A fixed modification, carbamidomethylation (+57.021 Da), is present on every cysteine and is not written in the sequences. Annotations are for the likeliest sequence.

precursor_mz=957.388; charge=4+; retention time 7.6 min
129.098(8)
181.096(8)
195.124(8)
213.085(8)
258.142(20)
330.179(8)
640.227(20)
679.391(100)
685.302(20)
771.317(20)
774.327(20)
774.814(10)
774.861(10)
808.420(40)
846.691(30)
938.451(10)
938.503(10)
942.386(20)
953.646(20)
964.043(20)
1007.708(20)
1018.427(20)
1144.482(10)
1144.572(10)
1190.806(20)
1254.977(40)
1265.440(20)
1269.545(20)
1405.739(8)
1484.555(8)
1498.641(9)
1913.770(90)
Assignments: {"679.391": "y7", "808.420": "y8", "1018.427": "y26 3+", "258.142": "b2", "774.327": "b6", "942.386": "b15 2+", "1254.977": "b20 2+", "964.043": "b23 3+"}
Sequence: KEEEEEEEEEPETHEDHEEDEHDEEPPAAPAR
Conf.: 60%
Observed mass: 3825.523 Da

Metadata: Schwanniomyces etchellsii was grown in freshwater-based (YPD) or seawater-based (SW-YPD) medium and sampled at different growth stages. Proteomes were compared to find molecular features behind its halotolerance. Sample conditions: organism: Schwanniomyces etchellsii; strain: CECT 11406; material: yeast cells. Enzymatic digestion was performed using trypsin. Acquired on TripleTOF 6600+.